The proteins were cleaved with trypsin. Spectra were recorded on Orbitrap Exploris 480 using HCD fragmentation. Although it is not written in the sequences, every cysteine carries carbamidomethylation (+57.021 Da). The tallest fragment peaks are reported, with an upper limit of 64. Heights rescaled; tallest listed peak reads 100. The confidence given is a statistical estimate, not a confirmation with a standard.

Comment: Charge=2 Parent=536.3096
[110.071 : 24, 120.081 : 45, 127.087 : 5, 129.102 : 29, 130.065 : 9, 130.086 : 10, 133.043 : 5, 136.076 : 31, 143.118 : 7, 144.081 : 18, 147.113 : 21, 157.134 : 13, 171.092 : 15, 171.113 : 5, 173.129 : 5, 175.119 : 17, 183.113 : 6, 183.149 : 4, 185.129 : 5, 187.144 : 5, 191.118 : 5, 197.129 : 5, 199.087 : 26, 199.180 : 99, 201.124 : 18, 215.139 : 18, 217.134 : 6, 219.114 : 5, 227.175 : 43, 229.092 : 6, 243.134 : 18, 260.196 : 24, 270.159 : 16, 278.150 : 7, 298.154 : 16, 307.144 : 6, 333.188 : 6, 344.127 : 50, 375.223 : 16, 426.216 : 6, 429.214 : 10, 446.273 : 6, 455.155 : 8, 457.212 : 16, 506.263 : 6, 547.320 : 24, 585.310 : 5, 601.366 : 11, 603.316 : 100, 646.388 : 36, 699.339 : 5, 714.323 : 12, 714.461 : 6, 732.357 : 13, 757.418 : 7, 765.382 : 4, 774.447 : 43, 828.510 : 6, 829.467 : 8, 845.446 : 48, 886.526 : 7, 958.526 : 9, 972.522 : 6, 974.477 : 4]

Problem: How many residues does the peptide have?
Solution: 9 residues.

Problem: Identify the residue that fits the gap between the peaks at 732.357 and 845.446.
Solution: The step is 113.089; leucine or isoleucine (L/I) has residue mass 113.084 and matches it.

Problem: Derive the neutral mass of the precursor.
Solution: It is 1070.605 Da, since (m/z − 1.00728) × 2 gives that value.

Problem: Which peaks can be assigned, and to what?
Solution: 129.102 -> y1-H2O; 130.086 -> y1-NH3; 147.113 -> y1; 199.180 -> a2; 227.175 -> b2; 260.196 -> y2; 344.127 -> PMD internal; 375.223 -> y3; 457.212 -> PMDL internal; 506.263 -> y4; 585.310 -> y5-H2O; 603.316 -> y5; 732.357 -> y6; 845.446 -> y7; 958.526 -> y8

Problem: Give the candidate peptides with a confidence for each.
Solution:
1) IILEPMDLK - very strong

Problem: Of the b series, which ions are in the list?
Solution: b2.

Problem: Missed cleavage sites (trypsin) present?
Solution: Missed sites: 0.

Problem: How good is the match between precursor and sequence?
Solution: Theoretical m/z 536.3096; mass error +0.1 ppm.

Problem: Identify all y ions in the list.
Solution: y1, y2, y3, y4, y5, y6, y7 and y8.